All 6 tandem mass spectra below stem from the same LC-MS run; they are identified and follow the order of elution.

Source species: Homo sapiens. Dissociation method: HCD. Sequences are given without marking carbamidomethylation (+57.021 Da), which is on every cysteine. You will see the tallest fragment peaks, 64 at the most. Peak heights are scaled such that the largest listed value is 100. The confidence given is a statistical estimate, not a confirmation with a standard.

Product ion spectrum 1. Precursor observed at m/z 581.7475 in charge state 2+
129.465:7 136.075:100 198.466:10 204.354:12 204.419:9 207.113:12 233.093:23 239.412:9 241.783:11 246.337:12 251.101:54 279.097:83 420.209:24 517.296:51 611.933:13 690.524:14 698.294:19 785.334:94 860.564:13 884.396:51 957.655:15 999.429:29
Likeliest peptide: YDVSYDTGDK
How sure: confident
PTMs: none | Calculated monoisotopic mass: 1161.4826 Da | Intensity explained: 68%
Ion assignments:
  136.075 imm Y
  251.101 a2
  279.097 b2
  420.209 y4
  698.294 y6
  785.334 y7
  884.396 y8
  999.429 y9

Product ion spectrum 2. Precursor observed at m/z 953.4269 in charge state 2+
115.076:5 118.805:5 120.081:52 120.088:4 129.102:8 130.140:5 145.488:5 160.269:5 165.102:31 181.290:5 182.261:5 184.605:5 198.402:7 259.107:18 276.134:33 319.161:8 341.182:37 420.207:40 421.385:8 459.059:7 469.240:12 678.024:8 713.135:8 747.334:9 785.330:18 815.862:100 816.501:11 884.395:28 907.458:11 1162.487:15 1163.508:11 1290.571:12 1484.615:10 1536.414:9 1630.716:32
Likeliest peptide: FQPDKQYDVSYDTGDK
How sure: fairly confident
PTMs: none | Calculated monoisotopic mass: 1904.8428 Da | Intensity explained: 70% | Source protein: Glutamate decarboxylase 1 (GAD1, Q99259)
Ion assignments:
  120.081 imm F
  129.102 y1-H2O
  259.107 b2-NH3
  276.134 b2
  319.161 y3
  341.182 internal PDK
  420.207 y4
  469.240 internal QPDK
  747.334 internal PDKQYD
  785.330 y7
  815.862 y14++
  884.395 y8
  1162.487 y10
  1630.716 y14

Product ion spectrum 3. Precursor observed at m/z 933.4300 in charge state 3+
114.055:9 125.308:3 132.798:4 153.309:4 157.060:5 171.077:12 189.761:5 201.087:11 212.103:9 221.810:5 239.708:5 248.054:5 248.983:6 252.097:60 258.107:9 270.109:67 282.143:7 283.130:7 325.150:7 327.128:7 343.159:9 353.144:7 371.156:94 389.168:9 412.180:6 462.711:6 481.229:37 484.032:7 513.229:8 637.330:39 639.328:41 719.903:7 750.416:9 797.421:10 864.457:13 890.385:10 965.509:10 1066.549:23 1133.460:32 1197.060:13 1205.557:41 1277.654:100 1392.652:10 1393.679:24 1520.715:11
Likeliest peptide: (+42.01)-ASSTPSSSATSSNAGADPNTTNLRPTTY
How sure: fairly confident
PTMs: acetylation on the N-terminus | Calculated monoisotopic mass: 2797.2638 Da | Intensity explained: 68% | Source protein: Glutamate decarboxylase 1 (GAD1, Q99259)
Ion assignments:
  114.055 b1
  201.087 b2
  212.103 internal PN
  270.109 b3-H2O
  283.130 y2
  327.128 internal DPN
  371.156 b4-H2O
  389.168 b4
  481.229 y4
  637.330 y5
  639.328 y11++
  750.416 y6
  864.457 y7
  965.509 y8
  1066.549 y9
  1197.060 y24-NH3++
  1205.557 y24++
  1277.654 y11
  1392.652 y12
  1520.715 y14

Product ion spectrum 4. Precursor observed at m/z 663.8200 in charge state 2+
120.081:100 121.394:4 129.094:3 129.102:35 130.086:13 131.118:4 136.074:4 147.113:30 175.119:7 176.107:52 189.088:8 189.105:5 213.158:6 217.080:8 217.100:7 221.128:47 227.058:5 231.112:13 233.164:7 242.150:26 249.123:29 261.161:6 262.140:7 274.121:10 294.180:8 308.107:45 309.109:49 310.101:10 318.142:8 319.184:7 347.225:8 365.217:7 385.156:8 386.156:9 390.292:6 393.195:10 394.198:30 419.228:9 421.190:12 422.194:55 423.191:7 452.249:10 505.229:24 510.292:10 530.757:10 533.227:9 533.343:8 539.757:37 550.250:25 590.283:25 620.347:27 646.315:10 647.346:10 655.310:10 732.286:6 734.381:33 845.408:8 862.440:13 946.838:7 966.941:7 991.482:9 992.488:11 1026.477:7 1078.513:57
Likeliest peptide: FTSEQSHYSIK
How sure: confident
PTMs: none | Calculated monoisotopic mass: 1325.6252 Da | Intensity explained: 48% | Source protein: Glutamate decarboxylase 1 (GAD1, Q99259)
Ion assignments:
  120.081 imm F
  129.102 y1-H2O
  130.086 y1-NH3
  136.074 imm Y
  147.113 y1
  189.088 internal TS
  217.080 internal SE
  221.128 a2
  231.112 b2-H2O
  249.123 b2
  318.142 b3-H2O
  347.225 y3
  510.292 y4
  530.757 y9-H2O++
  539.757 y9++
  590.283 y10++
  647.346 y5
  655.310 precursor-NH3++
  734.381 y6
  845.408 y7-NH3
  862.440 y7
  991.482 y8
  1078.513 y9

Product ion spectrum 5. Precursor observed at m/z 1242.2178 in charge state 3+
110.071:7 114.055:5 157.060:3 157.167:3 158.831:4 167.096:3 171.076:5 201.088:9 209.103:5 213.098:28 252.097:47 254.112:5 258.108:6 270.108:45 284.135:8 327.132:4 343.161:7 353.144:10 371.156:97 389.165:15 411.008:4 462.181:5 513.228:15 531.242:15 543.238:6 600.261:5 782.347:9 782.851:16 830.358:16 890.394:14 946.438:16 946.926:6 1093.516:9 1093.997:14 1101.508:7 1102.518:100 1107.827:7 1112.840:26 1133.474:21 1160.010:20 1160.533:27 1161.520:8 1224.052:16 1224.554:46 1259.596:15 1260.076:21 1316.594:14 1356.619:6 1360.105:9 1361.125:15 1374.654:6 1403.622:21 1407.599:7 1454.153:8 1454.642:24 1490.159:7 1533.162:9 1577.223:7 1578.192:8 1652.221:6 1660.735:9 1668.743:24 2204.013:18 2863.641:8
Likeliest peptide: (+42.01)-ASSTPSSSATSSNAGADPNTTNLRPTTYDTWCGVAH
How sure: fairly confident
PTMs: acetylation on the N-terminus | Calculated monoisotopic mass: 3723.6343 Da | Intensity explained: 55% | Source protein: Glutamate decarboxylase 1 (GAD1, Q99259)
Ion assignments:
  110.071 imm H
  114.055 b1
  201.088 b2
  209.103 y2-H2O
  270.108 b3-H2O
  327.132 internal DPN
  371.156 b4-H2O
  389.165 b4
  531.242 internal PSSSAT
  543.238 y5
  782.347 y13++
  782.851 y13++ isotope
  830.358 y7
  946.438 y16++
  1093.516 y19-H2O++
  1093.997 y19-NH3++
  1102.518 y19++
  1160.010 y20++
  1224.052 y22++
  1316.594 y24++
  1360.105 y25++
  1403.622 y26++
  1407.599 y12
  1454.153 y27++
  1490.159 b30-NH3++
  1533.162 y29++
  1668.743 y32++
  2204.013 y19

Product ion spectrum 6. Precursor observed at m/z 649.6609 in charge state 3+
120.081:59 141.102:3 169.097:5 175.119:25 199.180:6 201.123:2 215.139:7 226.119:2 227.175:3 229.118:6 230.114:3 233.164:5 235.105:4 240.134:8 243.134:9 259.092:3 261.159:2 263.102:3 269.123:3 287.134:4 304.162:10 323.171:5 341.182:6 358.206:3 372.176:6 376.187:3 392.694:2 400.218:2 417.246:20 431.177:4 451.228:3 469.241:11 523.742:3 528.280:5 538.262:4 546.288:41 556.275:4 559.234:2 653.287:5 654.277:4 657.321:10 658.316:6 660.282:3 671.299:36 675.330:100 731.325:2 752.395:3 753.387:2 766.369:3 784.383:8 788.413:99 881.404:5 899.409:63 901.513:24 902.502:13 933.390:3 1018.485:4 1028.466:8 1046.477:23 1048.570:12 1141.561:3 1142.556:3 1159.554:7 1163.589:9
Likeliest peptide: PAATQSDIDFLIEEIER
How sure: confident
PTMs: none | Calculated monoisotopic mass: 1945.9633 Da | Intensity explained: 90% | Source protein: Glutamate decarboxylase 1 (GAD1, Q99259)
Ion assignments:
  120.081 imm F
  141.102 a2
  169.097 b2
  175.119 y1
  199.180 internal LI-CO
  201.123 internal DI-CO
  215.139 internal IE-CO
  227.175 internal LI
  229.118 internal DI
  230.114 internal TQ
  233.164 internal FL-CO
  240.134 b3
  243.134 internal IE
  259.092 internal EE
  261.159 internal FL
  263.102 internal DF
  287.134 y2-NH3
  304.162 y2
  323.171 b4-H2O
  341.182 b4
  372.176 internal IEE
  376.187 internal IDF
  400.218 y3-NH3
  417.246 y3
  431.177 internal SDID
  451.228 b5-H2O
  469.241 b5
  528.280 y4-H2O
  538.262 b6-H2O
  546.288 y4
  556.275 b6
  653.287 b7-H2O
  654.277 b7-NH3
  657.321 y5-H2O
  671.299 b7
  675.330 y5
  766.369 b8-H2O
  784.383 b8
  788.413 y6
  881.404 b9-H2O
  899.409 b9
  1018.485 a10
  1028.466 b10-H2O
  1046.477 b10
  1048.570 y8
  1141.561 b11-H2O
  1142.556 b11-H2O isotope
  1159.554 b11
  1163.589 y9